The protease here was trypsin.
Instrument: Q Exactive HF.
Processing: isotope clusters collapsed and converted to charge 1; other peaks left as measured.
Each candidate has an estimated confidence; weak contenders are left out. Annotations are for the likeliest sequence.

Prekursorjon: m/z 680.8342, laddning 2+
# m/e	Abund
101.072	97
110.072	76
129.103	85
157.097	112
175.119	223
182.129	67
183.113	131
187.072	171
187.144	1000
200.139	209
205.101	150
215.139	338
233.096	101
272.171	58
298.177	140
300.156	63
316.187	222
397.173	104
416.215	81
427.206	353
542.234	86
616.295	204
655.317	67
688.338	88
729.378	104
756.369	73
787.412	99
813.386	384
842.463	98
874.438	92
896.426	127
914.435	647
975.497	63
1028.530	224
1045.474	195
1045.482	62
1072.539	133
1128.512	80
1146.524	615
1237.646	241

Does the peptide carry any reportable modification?
The answer is no.

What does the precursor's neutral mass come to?
1359.654 Da, where the mass equals 2 times (m/z − 1.00728).

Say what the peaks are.
- 175.119: y1 +R
- 427.206: y3 +HD
- 542.234: y4 +D
- 655.317: y5 +L
- 756.369: y6 +T
- 813.386: y7 +G
- 914.435: y8 +T
- 1045.474: y9 +M
- 1146.524: y10 +T
- 215.139: b2 +TI
- 316.187: b3 +T
- 896.426: y8-H2O
- 1128.512: y10-H2O
- 298.177: b3-H2O
- 688.338: b7-H2O
- 187.144: a2
- 205.101: int. TM-CO
- 233.096: int. TM
- 110.072: Imm-H

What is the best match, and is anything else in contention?
TITMTGTLDHDR
Conf.: 0.90